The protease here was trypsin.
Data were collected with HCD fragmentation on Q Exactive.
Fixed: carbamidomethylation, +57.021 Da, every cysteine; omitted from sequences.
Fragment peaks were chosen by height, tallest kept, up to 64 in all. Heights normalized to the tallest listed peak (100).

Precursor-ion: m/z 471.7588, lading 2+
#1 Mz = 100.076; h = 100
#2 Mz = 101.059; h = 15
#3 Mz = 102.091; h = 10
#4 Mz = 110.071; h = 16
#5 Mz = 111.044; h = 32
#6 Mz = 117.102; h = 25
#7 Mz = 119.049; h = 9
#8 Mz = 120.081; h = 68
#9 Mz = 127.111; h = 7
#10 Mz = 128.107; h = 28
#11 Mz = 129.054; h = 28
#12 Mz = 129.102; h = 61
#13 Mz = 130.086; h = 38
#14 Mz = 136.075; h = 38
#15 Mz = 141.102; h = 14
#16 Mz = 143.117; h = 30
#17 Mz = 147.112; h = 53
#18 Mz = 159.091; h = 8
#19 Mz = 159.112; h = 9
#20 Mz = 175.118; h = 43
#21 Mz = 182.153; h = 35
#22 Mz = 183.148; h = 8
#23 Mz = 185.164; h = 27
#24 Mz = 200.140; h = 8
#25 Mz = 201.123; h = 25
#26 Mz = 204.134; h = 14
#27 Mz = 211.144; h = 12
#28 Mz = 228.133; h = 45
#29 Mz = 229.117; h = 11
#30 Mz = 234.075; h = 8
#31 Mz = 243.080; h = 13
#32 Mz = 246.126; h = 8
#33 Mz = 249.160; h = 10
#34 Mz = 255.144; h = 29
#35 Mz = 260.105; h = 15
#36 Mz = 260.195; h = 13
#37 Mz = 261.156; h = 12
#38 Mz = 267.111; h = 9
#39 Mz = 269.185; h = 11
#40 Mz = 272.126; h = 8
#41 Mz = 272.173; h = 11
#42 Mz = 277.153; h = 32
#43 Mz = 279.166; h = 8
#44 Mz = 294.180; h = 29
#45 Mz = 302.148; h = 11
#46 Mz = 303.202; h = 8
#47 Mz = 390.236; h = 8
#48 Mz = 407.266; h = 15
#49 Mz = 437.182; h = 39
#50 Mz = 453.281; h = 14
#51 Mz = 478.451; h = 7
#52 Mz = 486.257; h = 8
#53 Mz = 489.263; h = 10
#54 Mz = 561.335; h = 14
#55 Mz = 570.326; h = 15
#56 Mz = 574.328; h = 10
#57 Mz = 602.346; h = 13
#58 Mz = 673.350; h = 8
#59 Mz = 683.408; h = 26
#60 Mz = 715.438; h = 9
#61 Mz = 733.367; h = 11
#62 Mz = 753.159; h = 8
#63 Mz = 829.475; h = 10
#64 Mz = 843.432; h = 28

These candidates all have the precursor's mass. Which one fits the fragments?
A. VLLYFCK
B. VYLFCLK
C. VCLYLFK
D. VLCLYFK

Selected: C, VCLYLFK. Series b and y, matched ions: 2 for A, 3 for B, 7 for C and 4 for D.

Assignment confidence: very strong, 99%
Assigned peaks: F immonium 120.081, y(1)-H2O+ 129.102, y(1)-NH3+ 130.086, Y immonium 136.075, y(1)+ 147.112, b(2)+ 260.105, y(2)-NH3+ 277.153, y(2)+ 294.180, y(3)-NH3+ 390.236, y(3)+ 407.266, int CLY 437.182, y(4)+ 570.326, y(5)+ 683.408, y(6)+ 843.432